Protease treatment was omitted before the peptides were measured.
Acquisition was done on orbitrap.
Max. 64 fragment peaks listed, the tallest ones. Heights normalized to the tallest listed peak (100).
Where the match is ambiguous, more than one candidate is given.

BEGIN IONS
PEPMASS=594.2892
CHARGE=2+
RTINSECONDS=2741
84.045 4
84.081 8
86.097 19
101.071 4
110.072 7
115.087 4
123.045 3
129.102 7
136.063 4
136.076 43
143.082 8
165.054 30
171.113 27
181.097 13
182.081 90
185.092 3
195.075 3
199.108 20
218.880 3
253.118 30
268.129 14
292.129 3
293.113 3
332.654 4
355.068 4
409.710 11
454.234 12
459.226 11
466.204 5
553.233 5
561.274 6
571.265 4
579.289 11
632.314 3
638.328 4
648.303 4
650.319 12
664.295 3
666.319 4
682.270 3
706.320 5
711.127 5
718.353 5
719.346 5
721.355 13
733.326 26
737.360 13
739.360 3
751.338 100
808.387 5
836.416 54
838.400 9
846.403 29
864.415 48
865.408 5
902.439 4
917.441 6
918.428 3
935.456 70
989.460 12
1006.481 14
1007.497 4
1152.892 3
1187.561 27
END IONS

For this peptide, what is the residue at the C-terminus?
Tyrosine, symbol Y.

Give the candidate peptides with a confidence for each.
PTSPSHGSIAAY
Match confidence: confident, 99%

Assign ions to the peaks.
- imm. L/I, 86.10
- imm. H, 110.07
- internal-AA-CO, 115.09
- imm. Y, 136.08
- internal-AA, 143.08
- a2, 171.11
- b2-H2O, 181.10
- y1, 182.08
- internal-SP, 185.09
- b2, 199.11
- y2, 253.12
- b3-H2O, 268.13
- b7^2, 332.65
- b10-H2O^2, 459.23
- internal-PSHGS, 466.20
- internal-PSHGSI, 579.29
- b7, 664.30
- y7, 718.35
- b8-H2O, 733.33
- b8, 751.34
- b9-H2O, 846.40
- b9, 864.42
- y9, 902.44
- b10-H2O, 917.44
- b10, 935.46
- y10, 989.46
- b11, 1006.48
- precursor, 1187.56

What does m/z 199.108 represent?
Identity of m/z 199.108: b2 - the first 2 residues (PT), charge 1+.